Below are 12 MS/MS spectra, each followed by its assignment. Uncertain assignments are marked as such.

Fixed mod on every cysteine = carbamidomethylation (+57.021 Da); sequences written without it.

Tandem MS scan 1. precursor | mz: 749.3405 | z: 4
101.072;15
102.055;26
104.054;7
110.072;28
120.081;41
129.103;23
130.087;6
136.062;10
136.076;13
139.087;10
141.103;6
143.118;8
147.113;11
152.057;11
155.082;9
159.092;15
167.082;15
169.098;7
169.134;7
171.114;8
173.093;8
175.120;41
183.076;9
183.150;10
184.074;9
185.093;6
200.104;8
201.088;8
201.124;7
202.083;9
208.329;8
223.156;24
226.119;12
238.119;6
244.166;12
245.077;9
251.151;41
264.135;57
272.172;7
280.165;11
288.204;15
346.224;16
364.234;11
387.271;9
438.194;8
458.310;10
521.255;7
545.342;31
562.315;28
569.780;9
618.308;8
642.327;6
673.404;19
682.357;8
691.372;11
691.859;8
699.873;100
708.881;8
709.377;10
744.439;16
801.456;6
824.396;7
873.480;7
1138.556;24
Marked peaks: y1 +R 175.12, y2 +L 288.20, y3 +V 387.27, y4 +A 458.31, y5 +S 545.34, y6 +Q 673.40, y7 +A 744.44, y8 +E 873.48, b2 +HL 251.15, b3 +I 364.23, b3-H2O 346.22, a2 223.16, imm. Q 101.07, imm. E 102.06, imm. H 110.07, imm. F 120.08
Proposed sequence: HLILS(+79.97)FPERDDESEEDEEAQSAVLR [favoured] / HLILSFPERDDES(+79.97)EEDEEAQSAVLR [outside chance]
These differ only in where the modification sits.
Measured neutral mass: 2993.333 Da

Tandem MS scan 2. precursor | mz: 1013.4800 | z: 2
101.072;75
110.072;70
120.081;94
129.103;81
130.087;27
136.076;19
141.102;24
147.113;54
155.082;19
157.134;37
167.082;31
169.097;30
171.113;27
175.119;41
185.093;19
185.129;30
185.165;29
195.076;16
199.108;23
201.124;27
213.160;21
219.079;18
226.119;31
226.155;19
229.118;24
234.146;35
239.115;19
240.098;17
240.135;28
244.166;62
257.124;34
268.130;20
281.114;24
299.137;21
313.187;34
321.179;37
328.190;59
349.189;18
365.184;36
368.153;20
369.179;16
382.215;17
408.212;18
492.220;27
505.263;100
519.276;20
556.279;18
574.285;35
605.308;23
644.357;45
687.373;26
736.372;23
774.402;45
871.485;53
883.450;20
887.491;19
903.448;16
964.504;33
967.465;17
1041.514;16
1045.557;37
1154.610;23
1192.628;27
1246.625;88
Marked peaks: y1 +K 147.11, y2 +S 234.15, y3 +S 321.18, y4 +S 408.21, y5 +P 505.26, b2 +AL 185.13, b3 +Q 313.19, b7 736.37, b8 +F 883.45, b10 +SA 1041.51, b11 +L 1154.61, y1-H2O 129.10, y1-NH3 130.09, y6-H3PO4 574.29, y7-H3PO4 687.37, y8-H3PO4 774.40, y9-H3PO4 887.49, y9-H2O 967.47, y11-H3PO4 1045.56, y12-H3PO4 1192.63, a2 157.13, precursor-H3PO4++ 964.50, internal PS-H2O 167.08, internal PS 185.09, internal LS 201.12, internal QQ 257.12, imm. Q 101.07, imm. H 110.07, imm. F 120.08
Proposed sequence: ALQQASHFSALSIS(+79.97)PSSSK [probable]
Chemical formula: C84H137N24O32P
Monoisotopic mass: 2024.9568 Da
Measured neutral mass: 2024.945 Da
Order not fixed by the main ion series: A1-L2, Q4-H7, S9-A10, S12-S14

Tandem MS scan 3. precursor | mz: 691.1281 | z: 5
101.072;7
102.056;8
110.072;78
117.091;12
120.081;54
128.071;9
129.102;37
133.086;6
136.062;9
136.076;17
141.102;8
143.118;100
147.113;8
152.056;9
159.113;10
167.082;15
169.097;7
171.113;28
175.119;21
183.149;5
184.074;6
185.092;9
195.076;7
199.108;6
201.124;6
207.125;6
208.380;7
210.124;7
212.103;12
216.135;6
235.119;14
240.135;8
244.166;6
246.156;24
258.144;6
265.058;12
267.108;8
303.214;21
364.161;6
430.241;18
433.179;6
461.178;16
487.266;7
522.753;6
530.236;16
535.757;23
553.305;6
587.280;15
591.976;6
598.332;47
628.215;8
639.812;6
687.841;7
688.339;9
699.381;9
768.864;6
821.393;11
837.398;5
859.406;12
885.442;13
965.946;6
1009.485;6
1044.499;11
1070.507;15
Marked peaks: y1 +R 175.12, y4 +PGT 430.24, y6 +PA 598.33, y7 +T 699.38, y8 +C 859.41, y10 +PN 1070.51, y10++ 535.76, y14++ 768.86, y15++ +H 837.40, y19++ 1009.49, y25+++ 885.44, b2 +GI 171.11, a2 143.12, internal PA-CO 141.10, internal PA 169.10, internal PT 199.11, internal LS 201.12, internal HP-CO 207.13, internal PN 212.10, internal HP 235.12, internal SGL-H2O 240.14, internal SGL 258.14, internal PS(+79.97) 265.06, internal EH 267.11, internal PEH 364.16, internal PS(+79.97)PEH 628.22, imm. E 102.06, imm. H 110.07
Proposed sequence: GIPS(+79.97)PEHPPTIVESGLSHELSHPNCTPAPGTR [favoured] / GIPSPEHPPT(+79.97)IVESGLSHELSHPNCTPAPGTR [outside chance]
These differ only in where the modification sits.
Measured neutral mass: 3450.604 Da

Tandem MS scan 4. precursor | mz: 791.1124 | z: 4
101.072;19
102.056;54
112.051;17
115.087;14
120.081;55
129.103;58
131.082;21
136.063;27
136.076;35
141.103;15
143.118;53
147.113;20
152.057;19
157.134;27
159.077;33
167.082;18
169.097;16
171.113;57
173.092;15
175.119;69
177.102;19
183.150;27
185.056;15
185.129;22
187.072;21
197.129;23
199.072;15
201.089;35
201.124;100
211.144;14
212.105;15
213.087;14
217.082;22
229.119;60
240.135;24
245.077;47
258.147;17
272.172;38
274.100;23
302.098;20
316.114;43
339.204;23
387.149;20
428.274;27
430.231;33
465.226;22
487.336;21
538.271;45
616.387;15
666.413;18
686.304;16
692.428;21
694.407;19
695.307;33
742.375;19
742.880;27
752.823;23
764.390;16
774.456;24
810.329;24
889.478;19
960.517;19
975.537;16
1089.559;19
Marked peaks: y1 +R 175.12, y4 +AIK 487.34, y5 +E 616.39, y7 +SA 774.46, y8 +D 889.48, y9 +A 960.52, y10 +E 1089.56, b2 +VA 171.11, b3 +S 258.15, b3-H2O 240.14, a2 143.12, imm. Q 101.07, imm. E 102.06
Proposed sequence: VASADEAALES(+79.97)PTES(+79.97)VKQVEADSAEAIKR [uncertain] / VASADEAALES(+79.97)PT(+79.97)ESVKQVEADSAEAIKR [outside chance] / VASADEAALESPT(+79.97)ES(+79.97)VKQVEADSAEAIKR [outside chance]
These differ only in where the modification sits.
Measured neutral mass: 3160.420 Da

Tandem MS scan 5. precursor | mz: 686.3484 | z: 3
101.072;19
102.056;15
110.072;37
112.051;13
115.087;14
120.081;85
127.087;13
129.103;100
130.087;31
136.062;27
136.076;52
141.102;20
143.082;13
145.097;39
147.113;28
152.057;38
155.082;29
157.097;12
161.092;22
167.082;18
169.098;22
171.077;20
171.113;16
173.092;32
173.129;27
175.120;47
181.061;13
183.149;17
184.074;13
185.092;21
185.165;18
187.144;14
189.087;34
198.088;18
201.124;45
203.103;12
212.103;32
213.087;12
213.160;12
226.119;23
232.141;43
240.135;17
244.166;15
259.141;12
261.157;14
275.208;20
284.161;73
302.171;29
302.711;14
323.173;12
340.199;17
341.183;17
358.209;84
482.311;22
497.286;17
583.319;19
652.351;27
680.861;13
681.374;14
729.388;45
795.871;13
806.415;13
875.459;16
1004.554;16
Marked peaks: y1 +K 147.11, y2 +N 261.16, y3 +P 358.21, y5 +PQ 583.32, b2 +TS 189.09, b3 +L 302.17, y1-H2O 129.10, y1-NH3 130.09, y3-H2O 340.20, y3-NH3 341.18, y13-H3PO4++ 680.86, y14-H3PO4++ 729.39, b2-H2O 171.08, b3-H2O 284.16, a2 161.09, internal PQP 323.17, imm. Q 101.07, imm. F 120.08
Proposed sequence: TSLVTPGPPGRFPS(+79.97)PQPNK [secure]
Chemical formula: C89H142N25O29P
Monoisotopic mass: 2056.0143 Da
Measured neutral mass: 2056.023 Da
Order not fixed by the main ion series: T1-S2, V4-S14, P15-Q16

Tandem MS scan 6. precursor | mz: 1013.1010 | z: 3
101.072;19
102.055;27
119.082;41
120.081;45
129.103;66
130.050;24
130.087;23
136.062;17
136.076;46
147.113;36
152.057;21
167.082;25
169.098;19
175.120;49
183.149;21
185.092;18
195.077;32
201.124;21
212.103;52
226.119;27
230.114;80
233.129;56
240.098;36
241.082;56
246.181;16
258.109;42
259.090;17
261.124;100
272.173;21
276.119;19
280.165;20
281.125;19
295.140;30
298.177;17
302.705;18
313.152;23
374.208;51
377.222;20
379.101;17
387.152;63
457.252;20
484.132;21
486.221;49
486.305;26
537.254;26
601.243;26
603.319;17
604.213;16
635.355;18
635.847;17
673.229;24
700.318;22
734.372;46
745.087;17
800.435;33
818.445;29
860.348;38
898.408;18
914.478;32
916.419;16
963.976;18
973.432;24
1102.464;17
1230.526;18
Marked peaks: y1 +K 147.11, y2 +V 246.18, y3 +M 377.22, y4 +C 537.25, y5 +Y 700.32, y6 +C 860.35, y7 +I 973.43, y8 +E 1102.46, y10 +GA 1230.53, b2 +TQ 230.11, b5 +PYL 603.32, y1-H2O 129.10, y1-NH3 130.09, b2-H2O 212.10, internal GAE-H2O 240.10, internal GAE 258.11, internal PQS-H2O 295.14, internal PQS 313.15, internal PYL 374.21, internal PNS(+79.97) 379.10, internal CYC 484.13, internal PNS(+79.97)PQ 604.21, imm. Q 101.07, imm. E 102.06, imm. Y 136.08
Proposed sequence: TQPYLPNS(+79.97)PQSPNTSDGAEICYCMVK [outside chance] / TQPYLPNSPQS(+79.97)PNTSDGAEICYCMVK [outside chance] / TQPYLPNSPQSPNTS(+79.97)DGAEICYCMVK [outside chance] / TQPYLPNSPQSPNT(+79.97)SDGAEICYCMVK [outside chance]
These differ only in where the modification sits.
Measured neutral mass: 3036.281 Da

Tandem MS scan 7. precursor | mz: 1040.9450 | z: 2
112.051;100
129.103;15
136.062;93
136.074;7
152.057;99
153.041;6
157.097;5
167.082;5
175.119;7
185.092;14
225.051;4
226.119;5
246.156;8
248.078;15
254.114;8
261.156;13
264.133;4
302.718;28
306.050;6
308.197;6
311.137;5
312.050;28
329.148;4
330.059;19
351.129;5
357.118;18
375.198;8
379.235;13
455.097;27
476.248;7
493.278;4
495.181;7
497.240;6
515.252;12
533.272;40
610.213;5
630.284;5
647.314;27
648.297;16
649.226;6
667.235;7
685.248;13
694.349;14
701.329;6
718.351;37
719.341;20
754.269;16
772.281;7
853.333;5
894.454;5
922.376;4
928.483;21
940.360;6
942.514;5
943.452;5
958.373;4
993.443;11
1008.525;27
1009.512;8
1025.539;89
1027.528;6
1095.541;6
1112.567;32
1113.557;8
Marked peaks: y2 +NK 261.16, y3 +N 375.20, y4 +T 476.25, y5 +G 533.27, y6 +N 647.31, y7 +A 718.35, y9 +PI 928.48, y10 +P 1025.54, y11 +S 1112.57, y1-H2O 129.10, y5-H2O 515.25, y6-NH3 630.28, y7-NH3 701.33, y10-NH3 1008.53, y11-NH3 1095.54, b8-H3PO4 685.25, b9-H3PO4 772.28, b11-H3PO4 958.37, internal PPI 308.20, internal PSGS 329.15, internal PPIA 379.24, internal PPIAN 493.28
Proposed sequence: DGSDS(+79.97)PSGSVSPPIANGTNNK [uncertain] / DGSDSPSGS(+79.97)VSPPIANGTNNK [outside chance] / DGSDSPS(+79.97)GSVSPPIANGTNNK [outside chance]
These differ only in where the modification sits.
Measured neutral mass: 2079.875 Da

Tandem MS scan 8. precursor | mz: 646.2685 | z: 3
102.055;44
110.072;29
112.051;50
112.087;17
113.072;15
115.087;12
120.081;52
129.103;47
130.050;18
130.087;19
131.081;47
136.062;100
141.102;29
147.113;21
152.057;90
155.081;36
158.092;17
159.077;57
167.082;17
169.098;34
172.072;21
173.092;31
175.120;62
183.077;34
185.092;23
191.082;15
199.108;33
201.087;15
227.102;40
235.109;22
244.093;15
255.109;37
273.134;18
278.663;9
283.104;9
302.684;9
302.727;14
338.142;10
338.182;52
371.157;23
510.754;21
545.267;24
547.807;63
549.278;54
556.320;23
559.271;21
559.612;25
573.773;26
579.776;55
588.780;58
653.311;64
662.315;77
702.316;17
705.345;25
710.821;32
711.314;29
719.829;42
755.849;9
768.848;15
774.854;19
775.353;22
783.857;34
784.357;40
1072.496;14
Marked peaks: y1 +R 175.12, y4 +PYN 549.28, y9++ 510.75, y12++ +FSS(+79.97) 711.31, b2 +TG 159.08, y1-NH3 158.09, y10-H3PO4++ 545.27, y11-H3PO4++ 588.78, y12-H3PO4++ 662.32, y13-H3PO4++ 719.83, y15-H3PO4++ 783.86, b3-H2O 255.11, a2 131.08, internal GAD 244.09, imm. R-NH3 112.09, imm. F 120.08, y15-H3PO4++ isotope 784.36
Proposed sequence: TGNGADFSS(+79.97)NSGGRPYNR [favoured] / TGNGADFS(+79.97)SNSGGRPYNR [outside chance] / TGNGADFSSNS(+79.97)GGRPYNR [outside chance]
These differ only in where the modification sits.
Measured neutral mass: 1935.784 Da

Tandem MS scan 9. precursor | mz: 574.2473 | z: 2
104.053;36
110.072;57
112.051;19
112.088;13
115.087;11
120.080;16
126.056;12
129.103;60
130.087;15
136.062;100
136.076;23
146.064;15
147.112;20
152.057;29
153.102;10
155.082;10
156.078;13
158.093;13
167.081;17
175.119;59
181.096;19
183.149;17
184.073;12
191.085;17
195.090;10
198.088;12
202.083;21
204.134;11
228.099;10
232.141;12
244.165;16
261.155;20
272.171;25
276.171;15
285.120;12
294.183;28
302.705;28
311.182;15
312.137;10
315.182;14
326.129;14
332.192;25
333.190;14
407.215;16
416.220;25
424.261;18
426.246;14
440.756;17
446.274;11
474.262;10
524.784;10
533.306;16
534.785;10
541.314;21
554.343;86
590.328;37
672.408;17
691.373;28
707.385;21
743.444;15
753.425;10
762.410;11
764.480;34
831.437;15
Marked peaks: y1 +R 175.12, y2 +G 232.14, y3 +T 333.19, y4 +L 446.27, y5 +S 533.31, y6 +G 590.33, y7 +T 691.37, y8 +A 762.41, y1-NH3 158.09, y3-H2O 315.18, y9-H3PO4 831.44, y9-H3PO4++ 416.22, a2 191.09, imm. M 104.05, imm. R-NH3 112.09
Proposed sequence: MSS(+79.97)ATGSLTGR [probable]
Chemical formula: C41H75N14O20PS
Monoisotopic mass: 1146.4740 Da
Measured neutral mass: 1146.480 Da
Order not fixed by the main ion series: M1-S3

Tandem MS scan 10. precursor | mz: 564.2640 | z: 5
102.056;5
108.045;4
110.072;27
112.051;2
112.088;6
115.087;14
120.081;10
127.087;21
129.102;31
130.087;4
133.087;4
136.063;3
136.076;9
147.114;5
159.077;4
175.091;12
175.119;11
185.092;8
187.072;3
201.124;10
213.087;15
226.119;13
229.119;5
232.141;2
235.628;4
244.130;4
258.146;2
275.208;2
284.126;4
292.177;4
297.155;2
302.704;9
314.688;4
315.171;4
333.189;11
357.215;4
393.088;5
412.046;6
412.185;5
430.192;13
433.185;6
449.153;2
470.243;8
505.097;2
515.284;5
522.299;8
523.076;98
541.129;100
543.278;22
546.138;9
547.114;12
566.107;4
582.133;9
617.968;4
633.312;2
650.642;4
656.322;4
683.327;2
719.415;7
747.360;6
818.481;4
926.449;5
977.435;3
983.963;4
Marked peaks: y1 +R 175.12, y2 +G 232.14, y3 +T 333.19, y4 +H 470.24, y4++ 235.63, y5 +Y 633.31, y6 +N 747.36, y8 +TE 977.44, y10+++ +QE 412.19, b2 +AD 187.07, b3 +K 315.17, b4 +D 430.19, b5 +I 543.28, y16-H3PO4++ 926.45, y17-H3PO4++ 983.96, b3-H2O 297.16, a2 159.08, a5 515.28, internal PDA 284.13, internal KDI 357.22, imm. E 102.06, imm. H 110.07, imm. R-NH3 112.09, imm. Y 136.08
Proposed sequence: ADKDIIPDAAIRHS(+79.97)QETENYHTGR [favoured] / ADKDIIPDAAIRHSQET(+79.97)ENYHTGR [outside chance]
These differ only in where the modification sits.
Measured neutral mass: 2816.284 Da

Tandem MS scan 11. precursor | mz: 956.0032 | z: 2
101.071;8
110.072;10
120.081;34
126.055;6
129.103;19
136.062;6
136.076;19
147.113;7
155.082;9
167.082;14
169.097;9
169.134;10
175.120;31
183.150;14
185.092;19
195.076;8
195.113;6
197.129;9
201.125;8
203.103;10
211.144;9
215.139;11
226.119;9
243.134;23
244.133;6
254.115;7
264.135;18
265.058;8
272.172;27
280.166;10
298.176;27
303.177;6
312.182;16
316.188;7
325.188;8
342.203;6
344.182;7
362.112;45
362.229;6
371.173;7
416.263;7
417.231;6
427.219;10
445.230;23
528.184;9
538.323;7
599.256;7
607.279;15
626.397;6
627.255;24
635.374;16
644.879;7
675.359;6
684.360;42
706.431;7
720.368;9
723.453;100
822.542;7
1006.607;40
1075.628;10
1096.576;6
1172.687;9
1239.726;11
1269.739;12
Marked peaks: y1 +R 175.12, y2 +Q 303.18, y3 +L 416.26, y5 +PI 626.40, y6 +P 723.45, y9 +PSV 1006.61, y12++ +PPS(+79.97) 684.36, b2 +TT 203.10, b3 +L 316.19, b4 +E 445.23, y6-NH3 706.43, y10-H3PO4 1075.63, y10-H3PO4++ 538.32, y11-H3PO4 1172.69, y12-H3PO4 1269.74, y12-H3PO4++ 635.37, y12-H2O++ 675.36, b2-H2O 185.09, b3-H2O 298.18, b4-H2O 427.22, internal VP-CO 169.13, internal PI-CO 183.15, internal PP 195.11, internal VP 197.13, internal PI 211.14, internal TL 215.14, internal LE 243.13, internal PS(+79.97) 265.06, internal LEV 342.20, internal TLE 344.18, internal PPS(+79.97) 362.11, imm. Q 101.07
Proposed sequence: TTLEVPPS(+79.97)PSVPPILQR [secure]
Chemical formula: C83H140N21O28P
Monoisotopic mass: 1909.9914 Da
Measured neutral mass: 1909.992 Da
Order not fixed by the main ion series: P6-S8, P9-V11, P13-I14

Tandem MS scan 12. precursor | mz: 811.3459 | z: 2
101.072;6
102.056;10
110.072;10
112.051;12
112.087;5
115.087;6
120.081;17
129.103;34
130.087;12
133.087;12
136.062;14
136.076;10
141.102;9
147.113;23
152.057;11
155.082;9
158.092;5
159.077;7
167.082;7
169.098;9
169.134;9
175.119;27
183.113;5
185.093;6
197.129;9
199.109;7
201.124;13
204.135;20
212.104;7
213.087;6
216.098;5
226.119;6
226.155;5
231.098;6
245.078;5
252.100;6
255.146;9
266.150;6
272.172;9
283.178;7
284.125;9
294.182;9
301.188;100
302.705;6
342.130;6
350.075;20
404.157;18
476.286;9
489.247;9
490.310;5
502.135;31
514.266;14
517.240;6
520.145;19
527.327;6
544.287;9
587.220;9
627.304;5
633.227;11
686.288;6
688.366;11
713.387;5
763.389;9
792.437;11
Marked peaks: y1 +K 147.11, y2 +G 204.14, y3 +P 301.19, y8 792.44, b3 +(-17.03)-QGT(+79.97) 350.08, y1-H2O 129.10, y1-NH3 130.09, y3-H2O 283.18, b3-H3PO4 252.10, b5-H3PO4 520.15, b6-H3PO4 633.23, imm. Q 101.07, imm. F 120.08
Proposed sequence: (-17.03)-QGT(+79.97)ST(+79.97)LVGTFSVPGK [uncertain] / (-17.03)-QGT(+79.97)S(+79.97)TLVGTFSVPGK [uncertain] / (-17.03)-QGTS(+79.97)T(+79.97)LVGTFSVPGK [outside chance]
These differ only in where the modification sits.
Measured neutral mass: 1620.677 Da

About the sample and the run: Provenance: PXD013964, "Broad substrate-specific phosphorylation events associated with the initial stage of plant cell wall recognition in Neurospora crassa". The origin of the sample is Neurospora crassa. Digestion of the proteins employed trypsin. The spectra were recorded on Q Exactive.